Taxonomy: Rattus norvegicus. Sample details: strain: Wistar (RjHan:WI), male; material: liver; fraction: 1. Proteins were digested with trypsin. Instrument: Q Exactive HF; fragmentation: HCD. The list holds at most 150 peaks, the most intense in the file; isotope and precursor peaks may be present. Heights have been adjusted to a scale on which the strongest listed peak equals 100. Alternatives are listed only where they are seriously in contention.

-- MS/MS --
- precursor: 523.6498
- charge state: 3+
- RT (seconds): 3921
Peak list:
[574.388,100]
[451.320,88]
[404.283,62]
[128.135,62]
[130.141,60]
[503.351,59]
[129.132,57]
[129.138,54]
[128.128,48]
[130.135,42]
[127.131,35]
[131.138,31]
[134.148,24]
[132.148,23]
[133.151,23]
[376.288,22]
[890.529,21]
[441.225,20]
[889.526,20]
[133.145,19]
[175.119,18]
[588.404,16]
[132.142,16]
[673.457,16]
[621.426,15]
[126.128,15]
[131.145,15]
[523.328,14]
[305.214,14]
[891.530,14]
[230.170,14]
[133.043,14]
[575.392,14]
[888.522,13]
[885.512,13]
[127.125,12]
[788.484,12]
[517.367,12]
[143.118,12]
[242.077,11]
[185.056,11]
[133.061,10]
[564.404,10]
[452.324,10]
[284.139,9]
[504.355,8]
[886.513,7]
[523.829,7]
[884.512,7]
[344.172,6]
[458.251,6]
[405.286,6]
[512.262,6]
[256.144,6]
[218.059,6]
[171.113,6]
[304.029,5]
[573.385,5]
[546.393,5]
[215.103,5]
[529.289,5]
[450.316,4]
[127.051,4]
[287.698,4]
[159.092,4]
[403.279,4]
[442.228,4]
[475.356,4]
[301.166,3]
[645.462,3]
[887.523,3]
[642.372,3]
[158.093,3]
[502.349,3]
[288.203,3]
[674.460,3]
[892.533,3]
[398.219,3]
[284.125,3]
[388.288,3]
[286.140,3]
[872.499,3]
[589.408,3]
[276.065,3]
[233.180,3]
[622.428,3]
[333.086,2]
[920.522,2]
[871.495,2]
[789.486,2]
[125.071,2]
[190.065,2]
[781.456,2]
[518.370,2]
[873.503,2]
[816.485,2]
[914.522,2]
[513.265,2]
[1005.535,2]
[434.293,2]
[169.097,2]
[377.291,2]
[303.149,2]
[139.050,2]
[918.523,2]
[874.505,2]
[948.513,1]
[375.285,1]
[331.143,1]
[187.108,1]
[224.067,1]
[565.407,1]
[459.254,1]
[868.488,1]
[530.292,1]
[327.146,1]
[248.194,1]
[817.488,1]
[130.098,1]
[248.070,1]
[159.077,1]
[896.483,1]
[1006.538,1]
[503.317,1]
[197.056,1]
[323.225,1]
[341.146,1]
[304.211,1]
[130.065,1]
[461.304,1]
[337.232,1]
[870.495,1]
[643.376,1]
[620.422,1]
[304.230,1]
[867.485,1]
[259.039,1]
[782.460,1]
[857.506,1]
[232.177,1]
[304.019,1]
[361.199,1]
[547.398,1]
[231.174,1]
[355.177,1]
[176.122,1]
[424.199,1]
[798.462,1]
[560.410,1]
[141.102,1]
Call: [+304.2071]-VVAVDC[+57.0215]GIK[+304.2071]
Match confidence: very strong
Other contenders: none
Mods: a TMTpro tag on the N-terminus, carbamidomethylation on C6 and a TMTpro tag on K9
Calculated monoisotopic mass: 1567.9253 Da
Share of listed intensity explained: 73%
Protein match: Carbamoyl-phosphate synthase [ammonia], mitochondrial (Cps1, P07756)
Organism: Rattus norvegicus
Residues whose order the peaks leave open: none
Fragment matches: 126.13 [tag reporter] | 127.13 [tag reporter] | 127.13 [tag reporter] | 128.13 [tag reporter] | 128.14 [tag reporter] | 129.13 [tag reporter] | 129.14 [tag reporter] | 130.14 [tag reporter] | 130.14 [tag reporter] | 131.14 [tag reporter] | 131.15 [tag reporter] | 132.14 [tag reporter] | 132.15 [tag reporter] | 133.04 [Imm-C(cam)] | 133.15 [tag reporter] | 133.15 [tag reporter] | 134.15 [tag reporter] | 143.12 [internal VA-28] | 171.11 [internal VA] | 187.11 [internal VD-28] | 190.07 [internal C[+57.0215]G-28] | 215.10 [internal VD] | 218.06 [internal C[+57.0215]G] | 248.07 [internal DC[+57.0215]-28] | 276.07 [internal DC[+57.0215]] | 286.14 [internal AVD] | 305.21 [intact tag] | 331.14 [internal C[+57.0215]GI] | 333.09 [internal DC[+57.0215]G] | 376.29 [a1] | 377.29 [a1 isotope] | 404.28 [b1] | 405.29 [b1 isotope] | 434.29 [y1-17] | 451.32 [y1] | 452.32 [y1 isotope] | 475.36 [a2] | 503.35 [b2] | 504.36 [b2 isotope] | 546.39 [a3] | 547.40 [a3 isotope] | 564.40 [y2] | 565.41 [y2 isotope] | 574.39 [b3] | 575.39 [b3 isotope] | 621.43 [y3] | 622.43 [y3 isotope] | 645.46 [a4] | 673.46 [b4] | 674.46 [b4 isotope] | 781.46 [y4] | 782.46 [y4 isotope] | 788.48 [b5] | 789.49 [b5 isotope] | 896.48 [y5] | 920.52 [a6] | 948.51 [b6] | 1005.54 [b7] | 1006.54 [b7 isotope]